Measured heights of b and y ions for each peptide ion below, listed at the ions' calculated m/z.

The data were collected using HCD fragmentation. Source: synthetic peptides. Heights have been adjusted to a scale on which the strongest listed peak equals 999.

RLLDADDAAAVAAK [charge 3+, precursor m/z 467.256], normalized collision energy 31
147.11	180	y1
218.15	230	y2
265.67	10	y6++
270.19	100	b2
289.19	350	y3
342.69	20	b6++
383.28	220	b3
388.26	300	y4
400.20	20	b7++
435.72	10	b8++
459.29	699	y5
498.30	709	b4
530.33	809	y6
569.34	400	b5
684.37	430	b6
716.39	170	y8
799.39	999	b7
831.42	50	y9
870.43	280	b8
941.47	80	b9
1012.51	50	b10

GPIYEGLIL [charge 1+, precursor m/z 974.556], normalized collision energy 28
155.08	90	b2
245.19	60	y2
268.17	260	b3
431.23	140	b4
544.33	60	y5
560.27	350	b5
617.29	280	b6
707.40	80	y6
730.38	999	b7
843.46	629	b8

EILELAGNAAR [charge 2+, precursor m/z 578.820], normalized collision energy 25
175.12	50	y1
243.13	959	b2
246.16	60	y2
280.15	10	y6++
317.19	50	y3
336.69	40	y7++
356.22	300	b3
401.21	30	y8++
431.24	80	y4
457.76	170	y9++
485.26	260	b4
488.26	829	y5
514.30	10	y10++
559.29	999	y6
598.34	70	b5
669.38	50	b6
672.38	659	y7
801.42	420	y8
914.51	380	y9

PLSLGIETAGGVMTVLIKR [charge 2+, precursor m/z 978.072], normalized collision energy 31
175.12	777	y1
211.14	389	b2
298.18	943	b3
303.21	222	y2
411.26	222	b4
416.30	166	y3
468.28	611	b5
529.38	222	y4
581.37	500	b6
628.45	111	y5
710.41	278	b7
729.50	111	y6
772.95	111	y15++
811.46	222	b8
829.49	111	y16++
860.54	278	y7
873.00	444	y17++
882.49	111	b9
929.55	111	y18++
959.61	55	y8
1016.63	222	y9
1073.65	999	y10
1144.69	666	y11
1245.73	888	y12
1374.78	999	y13
1487.86	166	y14
1544.88	611	y15
1745.00	111	y17

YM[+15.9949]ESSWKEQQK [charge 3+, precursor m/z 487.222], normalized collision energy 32
147.11	400	y1
275.17	190	y2
311.11	350	b2
330.69	160	y5++
403.23	170	y3
423.73	170	y6++
440.15	160	b3
467.24	290	y7++
510.76	559	y8++
527.18	20	b4
532.27	829	y4
575.28	969	y9++
593.25	20	b9++
614.21	20	b5
648.80	999	y10++
660.37	669	y5
846.45	230	y6
933.48	260	y7
1020.51	290	y8
1149.55	20	y9

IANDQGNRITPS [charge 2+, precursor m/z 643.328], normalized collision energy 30
185.13	130	b2
203.10	999	y2
299.17	40	b3
304.15	150	y3
414.20	40	b4
435.21	50	b8++
491.76	50	b9++
542.28	90	b10++
573.34	20	y5
687.38	30	y6
744.40	170	y7
869.42	80	b8
872.46	110	y8
982.51	100	b9
987.49	120	y9
1083.55	420	b10
1101.53	140	y10
1172.57	70	y11

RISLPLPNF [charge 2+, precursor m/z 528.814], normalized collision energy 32
166.09	60	y1
280.13	80	y2
284.18	50	b5++
377.18	320	y3
470.31	180	b4
567.36	30	b5
680.45	999	b6
891.54	70	b8

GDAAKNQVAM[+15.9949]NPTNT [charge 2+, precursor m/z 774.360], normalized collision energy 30
234.11	280	y2
244.09	240	b3
315.13	180	b4
335.16	80	y3
432.21	999	y4
443.22	50	b5
546.25	270	y5
557.27	130	b6
558.76	110	b11++
685.33	280	b7
764.32	100	y7
784.39	490	b8
855.43	200	b9
1002.47	250	b10
1116.51	579	b11
1233.59	80	y11
1314.61	70	b13